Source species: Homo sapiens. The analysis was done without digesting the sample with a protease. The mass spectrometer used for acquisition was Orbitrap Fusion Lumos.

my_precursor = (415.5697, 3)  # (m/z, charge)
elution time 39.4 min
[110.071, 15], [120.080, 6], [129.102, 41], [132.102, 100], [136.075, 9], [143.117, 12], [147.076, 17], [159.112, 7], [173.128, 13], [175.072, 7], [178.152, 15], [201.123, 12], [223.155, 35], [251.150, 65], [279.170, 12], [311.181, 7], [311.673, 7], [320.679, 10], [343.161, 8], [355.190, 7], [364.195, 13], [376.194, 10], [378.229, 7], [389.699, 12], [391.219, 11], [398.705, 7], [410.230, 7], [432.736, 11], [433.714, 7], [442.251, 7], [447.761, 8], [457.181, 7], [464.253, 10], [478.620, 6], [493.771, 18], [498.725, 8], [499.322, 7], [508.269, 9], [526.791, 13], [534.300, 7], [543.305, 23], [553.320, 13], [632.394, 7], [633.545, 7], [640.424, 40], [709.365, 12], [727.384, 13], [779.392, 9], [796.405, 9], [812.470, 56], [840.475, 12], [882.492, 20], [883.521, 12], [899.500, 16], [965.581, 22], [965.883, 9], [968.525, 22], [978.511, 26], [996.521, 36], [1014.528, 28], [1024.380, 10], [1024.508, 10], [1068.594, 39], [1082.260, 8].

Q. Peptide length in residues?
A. 13 amino acid residues.

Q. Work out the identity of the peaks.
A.
132.102: y1 +L
311.181: b3 +GPR
553.320: b6 +GGK
320.679: b7^2+ +S
727.384: b8 +S
364.195: b8^2+
840.475: b9 +I
464.253: b10^2+ +S
1014.528: b11 +S
311.673: b7-H2O^2+
355.190: b8-H2O^2+
996.521: b11-H2O
812.470: a9

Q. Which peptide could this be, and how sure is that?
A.
1. GPRGGKSSISSVL	very strong, 99%

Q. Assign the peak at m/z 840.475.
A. At m/z 840.475: b9, corresponding to the first 9 residues (GPRGGKSSI), charge 1+.

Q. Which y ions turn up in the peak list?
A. y1.